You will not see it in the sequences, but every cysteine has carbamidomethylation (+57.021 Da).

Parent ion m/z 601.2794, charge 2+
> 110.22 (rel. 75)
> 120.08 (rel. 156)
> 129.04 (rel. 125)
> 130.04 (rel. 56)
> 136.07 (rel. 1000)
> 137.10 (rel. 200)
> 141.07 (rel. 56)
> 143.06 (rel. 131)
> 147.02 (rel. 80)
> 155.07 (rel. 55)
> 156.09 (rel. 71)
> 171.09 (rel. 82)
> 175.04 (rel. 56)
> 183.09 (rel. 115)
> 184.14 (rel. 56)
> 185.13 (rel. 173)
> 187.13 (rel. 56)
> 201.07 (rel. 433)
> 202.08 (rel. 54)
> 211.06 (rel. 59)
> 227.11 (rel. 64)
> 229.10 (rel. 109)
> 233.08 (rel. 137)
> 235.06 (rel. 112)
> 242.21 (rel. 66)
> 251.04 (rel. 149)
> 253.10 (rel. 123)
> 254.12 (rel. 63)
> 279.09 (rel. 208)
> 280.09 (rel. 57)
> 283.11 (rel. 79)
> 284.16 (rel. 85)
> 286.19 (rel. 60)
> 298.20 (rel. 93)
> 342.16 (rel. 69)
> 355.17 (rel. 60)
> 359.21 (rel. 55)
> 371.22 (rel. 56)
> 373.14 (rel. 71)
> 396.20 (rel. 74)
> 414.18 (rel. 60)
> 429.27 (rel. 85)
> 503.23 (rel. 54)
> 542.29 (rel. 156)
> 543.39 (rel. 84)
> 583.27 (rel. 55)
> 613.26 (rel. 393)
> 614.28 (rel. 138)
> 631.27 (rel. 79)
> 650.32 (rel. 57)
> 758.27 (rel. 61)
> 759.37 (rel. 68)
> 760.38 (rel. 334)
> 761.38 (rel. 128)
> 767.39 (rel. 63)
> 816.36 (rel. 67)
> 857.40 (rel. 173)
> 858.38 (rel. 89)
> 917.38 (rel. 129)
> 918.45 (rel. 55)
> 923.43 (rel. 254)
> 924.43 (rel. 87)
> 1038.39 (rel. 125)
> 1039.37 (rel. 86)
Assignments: immonium F (120.08) | y1 (185.13) | a2 (251.04) | b2 (279.09) | y2 (286.19) | y5-H2O++ (298.20) | y3-H2O (396.20) | y4 (542.29) | y5 (613.26) | y5 13C (614.28) | y6 (760.38) | y6 13C (761.38) | y7 (923.43) | y7 13C (924.43) | y8 (1038.39) | y8 13C (1039.37)
Leading candidate: YDYFAQQTR(+10.01)
Chance of being right: 99%
PTMs: a heavy SILAC label on R9 | Calculated monoisotopic mass: 1200.5439 Da | Cleavages seen: 7 of 8

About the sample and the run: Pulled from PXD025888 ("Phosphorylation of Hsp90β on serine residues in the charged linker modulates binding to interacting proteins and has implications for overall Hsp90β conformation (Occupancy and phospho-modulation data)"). Material from Homo sapiens was analysed. Spectrometer: Orbitrap Fusion. Low-resolution MS/MS; allow 0.5 m/z on fragment masses.